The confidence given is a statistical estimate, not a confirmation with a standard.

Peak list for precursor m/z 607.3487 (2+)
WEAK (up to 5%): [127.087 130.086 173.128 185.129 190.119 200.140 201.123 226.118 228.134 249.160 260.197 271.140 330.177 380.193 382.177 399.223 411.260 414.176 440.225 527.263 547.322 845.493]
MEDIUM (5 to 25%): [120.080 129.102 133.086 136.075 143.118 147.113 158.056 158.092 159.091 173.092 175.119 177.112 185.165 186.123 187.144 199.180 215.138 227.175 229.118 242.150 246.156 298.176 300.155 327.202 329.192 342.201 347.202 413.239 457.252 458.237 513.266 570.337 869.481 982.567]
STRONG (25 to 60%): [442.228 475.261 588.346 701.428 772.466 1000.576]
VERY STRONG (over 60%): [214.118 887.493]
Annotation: 175.119 (y1), 246.156 (y2), 347.202 (y3), 475.261 (y4), 588.346 (y5), 701.428 (y6), 772.466 (y7), 887.493 (y8), 1000.576 (y9), 214.118 (b2), 327.202 (b3), 442.228 (b4), 513.266 (b5), 158.092 (y1-NH3), 329.192 (y3-H2O), 330.177 (y3-NH3), 457.252 (y4-H2O), 458.237 (y4-NH3), 570.337 (y5-H2O), 869.481 (y8-H2O), 982.567 (y9-H2O), 186.123 (a2), 173.092 (int. TA), 185.129 (int. AL), 199.180 (int. IL-CO), 201.123 (int. LD-CO), 227.175 (int. IL), 229.118 (int. LD), 242.150 (int. LQ), 300.155 (int. LDA), 342.201 (int. ILD), 413.239 (int. ILDA)
Peptide matches:
1. [+43.0058]-GILDALLQTAR (confident)
Chemical formula: C52H92N16O17; Calculated monoisotopic mass: 1212.6826 Da; Error: +0.2 ppm; Explained intensity: 75%; Species: Homo sapiens; Residues the ladder does not order: G1-I2

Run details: Species of origin: Homo sapiens. The sample: clinical group: histologically normal; time: adult; material: monocytes; extract: basic reversed-phase peptide fractionation; method: basic reversed-phase fractionation, LTQ Orbitrap Elite; fraction: 06. Digestion was done with trypsin. MS2 fragmentation method: HCD.